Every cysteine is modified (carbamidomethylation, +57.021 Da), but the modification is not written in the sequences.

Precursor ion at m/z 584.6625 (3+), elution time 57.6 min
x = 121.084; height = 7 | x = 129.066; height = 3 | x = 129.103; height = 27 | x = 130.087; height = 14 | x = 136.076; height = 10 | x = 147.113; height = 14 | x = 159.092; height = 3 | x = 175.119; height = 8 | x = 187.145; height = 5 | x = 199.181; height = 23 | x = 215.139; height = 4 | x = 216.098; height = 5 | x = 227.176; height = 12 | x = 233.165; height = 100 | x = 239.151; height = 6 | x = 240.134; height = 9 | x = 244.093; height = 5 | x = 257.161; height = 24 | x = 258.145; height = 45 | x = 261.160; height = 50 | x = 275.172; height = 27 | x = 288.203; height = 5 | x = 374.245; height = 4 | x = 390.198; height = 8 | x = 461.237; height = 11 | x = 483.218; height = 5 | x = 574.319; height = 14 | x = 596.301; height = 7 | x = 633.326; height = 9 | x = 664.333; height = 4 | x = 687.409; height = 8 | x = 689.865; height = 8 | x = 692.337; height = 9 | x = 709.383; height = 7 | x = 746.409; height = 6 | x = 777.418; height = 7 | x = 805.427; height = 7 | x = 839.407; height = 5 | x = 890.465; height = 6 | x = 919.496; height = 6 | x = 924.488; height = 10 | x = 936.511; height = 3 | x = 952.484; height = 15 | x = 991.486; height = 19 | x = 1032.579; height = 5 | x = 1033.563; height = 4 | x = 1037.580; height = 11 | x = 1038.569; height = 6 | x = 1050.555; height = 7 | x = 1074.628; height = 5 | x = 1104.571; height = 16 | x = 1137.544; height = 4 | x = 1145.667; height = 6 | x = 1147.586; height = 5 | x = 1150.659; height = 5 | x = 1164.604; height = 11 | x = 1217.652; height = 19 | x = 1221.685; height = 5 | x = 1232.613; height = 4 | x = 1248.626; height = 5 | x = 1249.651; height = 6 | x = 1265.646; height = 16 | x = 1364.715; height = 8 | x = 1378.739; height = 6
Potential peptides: no peptide assigned

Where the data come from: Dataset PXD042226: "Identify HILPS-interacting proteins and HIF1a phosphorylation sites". Sample organism: Homo sapiens. The proteins had been digested by trypsin. Fragmentation was carried out by HCD, with Q Exactive as the instrument.